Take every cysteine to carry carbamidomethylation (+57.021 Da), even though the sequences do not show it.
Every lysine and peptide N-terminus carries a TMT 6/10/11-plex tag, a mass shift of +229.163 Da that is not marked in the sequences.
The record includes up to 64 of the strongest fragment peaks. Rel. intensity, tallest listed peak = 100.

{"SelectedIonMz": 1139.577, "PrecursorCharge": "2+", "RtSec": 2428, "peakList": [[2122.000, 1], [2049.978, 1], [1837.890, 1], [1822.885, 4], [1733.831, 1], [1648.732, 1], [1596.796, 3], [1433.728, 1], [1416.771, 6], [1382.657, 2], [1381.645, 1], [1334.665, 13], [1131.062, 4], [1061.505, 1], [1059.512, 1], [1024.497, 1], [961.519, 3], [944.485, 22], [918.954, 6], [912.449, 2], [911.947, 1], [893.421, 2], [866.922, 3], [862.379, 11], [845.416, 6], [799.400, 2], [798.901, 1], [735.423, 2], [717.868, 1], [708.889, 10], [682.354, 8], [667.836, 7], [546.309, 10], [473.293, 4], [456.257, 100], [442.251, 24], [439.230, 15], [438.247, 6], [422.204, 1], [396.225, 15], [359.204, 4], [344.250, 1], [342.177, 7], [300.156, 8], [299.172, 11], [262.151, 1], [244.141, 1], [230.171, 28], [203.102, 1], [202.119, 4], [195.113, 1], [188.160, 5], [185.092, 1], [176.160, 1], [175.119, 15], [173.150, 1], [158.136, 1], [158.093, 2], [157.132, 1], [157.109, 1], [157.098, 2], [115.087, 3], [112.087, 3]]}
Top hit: PDSW[Dioxidation]DKDVYPEPPSR
Match probability: 85%
Competing matches: none in contention
Theoretical neutral mass: 2277.1319 Da; Explained intensity: 80%; Bond coverage: 10 of 14; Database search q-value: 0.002; Protein match: NADH dehydrogenase [ubiquinone] 1 beta subcomplex subunit 10 (Ndufb10, Q9DCS9); Residues: 2-16; Precursor neutral mass: 2277.139 Da; Order not shown by the fragments: P1-D2, S3-D5, P10-E11
Ion assignments: 456.26 [y4+] | 230.17 [tag ion] | 442.25 [b2+] | 944.49 [y8+] | 175.12 [y1+] | 439.23 [y4-NH3+] | 1334.67 [b7+] | 862.38 [b5+] | 708.89 [y10++] | 682.35 [y6+] | 667.84 [b7++] | 342.18 [y3-NH3+] | 918.95 [y13++] | 438.25 [y4-H2O+] | 1416.77 [y10+] | 845.42 [y7+] | 1822.89 [b11+] | 1131.06 [precursor-NH3++] | 473.29 [int. DK] | 359.20 [y3+] | 1596.80 [b9+] | 112.09 [immonium R-NH3] | 866.92 [y12-NH3++] | 799.40 [b9++ isotope] | 158.09 [y1-NH3+] | 735.42 [int. KDVY] | 912.45 [b11++ isotope] | 157.10 [int. PS-CO] | 185.09 [int. PS] | 1433.73 [b8+] | 798.90 [b9++] | 262.15 [y2+] | 911.95 [b11++] | 1059.51 [y9+] | 195.11 [int. PP] | 244.14 [y2-H2O+] | 157.11 [y1-H2O+]

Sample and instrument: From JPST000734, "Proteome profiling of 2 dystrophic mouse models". The analysed material came from Mus musculus. Sample details: strain: C57BL/6 background; material: tibialis anterior muscle; health: mixed: healthy and Duchenne muscular dystrophy models; time: 16 weeks of age; multiplexed genotypes: wild type, mdx, mdx52 (3 mice each); fraction: IEF fraction 30. The peptides result from digestion with trypsin. Precursors were fragmented using HCD; instrument: Q Exactive.